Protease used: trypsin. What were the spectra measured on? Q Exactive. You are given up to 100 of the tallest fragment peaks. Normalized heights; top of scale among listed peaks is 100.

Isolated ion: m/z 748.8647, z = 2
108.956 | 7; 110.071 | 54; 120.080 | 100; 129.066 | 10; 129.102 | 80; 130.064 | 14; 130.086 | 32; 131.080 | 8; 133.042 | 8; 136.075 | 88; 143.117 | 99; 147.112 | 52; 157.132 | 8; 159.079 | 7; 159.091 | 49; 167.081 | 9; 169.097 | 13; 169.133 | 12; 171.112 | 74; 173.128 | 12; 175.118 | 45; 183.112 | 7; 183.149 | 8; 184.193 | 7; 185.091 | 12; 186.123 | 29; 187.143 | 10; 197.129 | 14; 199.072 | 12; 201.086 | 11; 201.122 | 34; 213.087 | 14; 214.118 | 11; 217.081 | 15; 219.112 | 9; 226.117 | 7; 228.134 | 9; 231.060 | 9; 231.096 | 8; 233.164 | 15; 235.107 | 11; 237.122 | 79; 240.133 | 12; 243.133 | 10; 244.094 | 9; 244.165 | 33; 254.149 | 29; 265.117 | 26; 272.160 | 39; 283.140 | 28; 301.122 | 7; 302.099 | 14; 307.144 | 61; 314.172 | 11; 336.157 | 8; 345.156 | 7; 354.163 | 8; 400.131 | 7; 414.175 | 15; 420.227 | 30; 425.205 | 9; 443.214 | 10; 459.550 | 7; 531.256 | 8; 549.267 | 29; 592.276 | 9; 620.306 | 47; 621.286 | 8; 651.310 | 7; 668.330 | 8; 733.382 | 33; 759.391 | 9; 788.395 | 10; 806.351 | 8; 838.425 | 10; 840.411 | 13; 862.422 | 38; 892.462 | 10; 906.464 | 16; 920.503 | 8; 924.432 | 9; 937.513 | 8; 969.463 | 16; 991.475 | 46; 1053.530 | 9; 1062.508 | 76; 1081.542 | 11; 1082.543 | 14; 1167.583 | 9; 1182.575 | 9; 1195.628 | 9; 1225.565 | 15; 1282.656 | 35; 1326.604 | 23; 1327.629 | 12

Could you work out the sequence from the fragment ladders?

The neutral mass is 1495.715 Da for the 2+ precursor at m/z 748.8647.

y series, reading in from the C-terminus, initial value water plus a proton (19.018):
y1 147.112: +128.094 = K
y2 307.144: +160.032 = C(+57.02)
y3 420.227: +113.083 = L/I
y4 549.267: +129.040 = E
y5 620.306: +71.039 = A
y6 733.382: +113.076 = L/I
y7 862.422: +129.040 = E
y8 991.475: +129.053 = E
y9 1062.508: +71.033 = A
y10 1225.565: +163.057 = Y
y11 1326.604: +101.039 = T
What remains between the final y ion and the whole peptide (MH+)? 170.12 = possibly A + V, or G + L/I

b ladder, starting at 1.007 for a proton, read from the N-terminus:
b2 171.112: +170.105 = possibly A + V, or G + L/I
b3 272.160: +101.048 = T

Reading, N- to C-terminus: (170.105 Da)TYAEELAELC[Carbamidomethyl]K (unresolved stretches are given as masses). L is written for L/I.

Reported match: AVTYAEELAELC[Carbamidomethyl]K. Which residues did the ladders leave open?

170.105 = AV (calculated 170.106)
Whole peptide: calculated 1495.723 Da, measured 1495.715.

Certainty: secure
Matched peaks: 129.102: y1-H2O | 130.086: y1-NH3 | 133.042: immonium C(cam) | 136.075: immonium Y | 143.117: a2 | 147.112: y1 | 171.112: b2 | 173.128: internal VT-CO | 183.112: internal VT-H2O | 201.086: internal AE | 201.122: internal VT | 235.107: internal YA | 237.122: internal TY-CO | 243.133: internal EL | 244.165: a3 | 254.149: b3-H2O | 265.117: internal TY | 272.160: b3 | 307.144: y2 | 314.172: internal ELA | 420.227: y3 | 443.214: internal AEEL | 531.256: y4-H2O | 549.267: y4 | 620.306: y5 | 733.382: y6 | 862.422: y7 | 991.475: y8 | 1062.508: y9 | 1225.565: y10 | 1326.604: y11